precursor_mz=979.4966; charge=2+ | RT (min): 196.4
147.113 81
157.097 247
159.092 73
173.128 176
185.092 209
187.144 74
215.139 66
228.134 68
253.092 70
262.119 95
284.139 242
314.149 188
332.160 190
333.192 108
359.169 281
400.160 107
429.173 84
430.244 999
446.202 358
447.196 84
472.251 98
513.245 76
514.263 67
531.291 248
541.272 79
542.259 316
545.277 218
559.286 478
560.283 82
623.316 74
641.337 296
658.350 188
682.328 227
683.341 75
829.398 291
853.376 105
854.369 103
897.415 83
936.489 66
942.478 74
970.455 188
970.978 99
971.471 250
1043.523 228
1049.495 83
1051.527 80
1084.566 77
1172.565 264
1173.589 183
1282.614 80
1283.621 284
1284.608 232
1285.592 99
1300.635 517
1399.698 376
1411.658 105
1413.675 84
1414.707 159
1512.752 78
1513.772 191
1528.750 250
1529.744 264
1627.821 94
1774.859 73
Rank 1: SPFNLVQETLFHDPWK - 99%
Matched intensity: 75%
Cleavages seen: 14 of 15
Fragment ions:
147.113 81 y1+
157.097 247 a2+
159.092 73 W immonium
173.128 176 ?
185.092 209 b2+
187.144 74 internal TL-CO
215.139 66 internal TL
228.134 68 internal NL
253.092 70 internal HD
262.119 95 internal FN
284.139 242 internal PW
314.149 188 b3-H2O+
332.160 190 b3+
333.192 108 y2+
359.169 281 internal PFN
400.160 107 internal FHD
429.173 84 b4-NH3+
430.244 999 y3+
446.202 358 b4+
447.196 84 ?
472.251 98 internal PFNL
513.245 76 internal LFHD
514.263 67 ?
531.291 248 a5+
541.272 79 b5-H2O+
542.259 316 b5-NH3+
545.277 218 y4+
559.286 478 b5+
560.283 82 ?
623.316 74 ?
641.337 296 b6-NH3+
658.350 188 b6+
682.328 227 y5+
683.341 75 ?
829.398 291 y6+
853.376 105 ?
854.369 103 ?
897.415 83 ?
936.489 66 ?
942.478 74 y7+
970.455 188 ?
970.978 99 precursor-NH3++
971.471 250 ?
1043.523 228 y8+
1049.495 83 ?
1051.527 80 ?
1084.566 77 ?
1172.565 264 y9+
1173.589 183 ?
1282.614 80 y10-H2O+
1283.621 284 y10-NH3+
1284.608 232 ?
1285.592 99 ?
1300.635 517 y10+
1399.698 376 y11+
1411.658 105 ?
1413.675 84 ?
1414.707 159 ?
1512.752 78 ?
1513.772 191 ?
1528.750 250 b13+
1529.744 264 b13+ M+1
1627.821 94 ?
1774.859 73 ?

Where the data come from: Biological source: Homo sapiens. Experimental condition: strain: LoVo. The digestion used trypsin. The peptide ions were fragmented by HCD.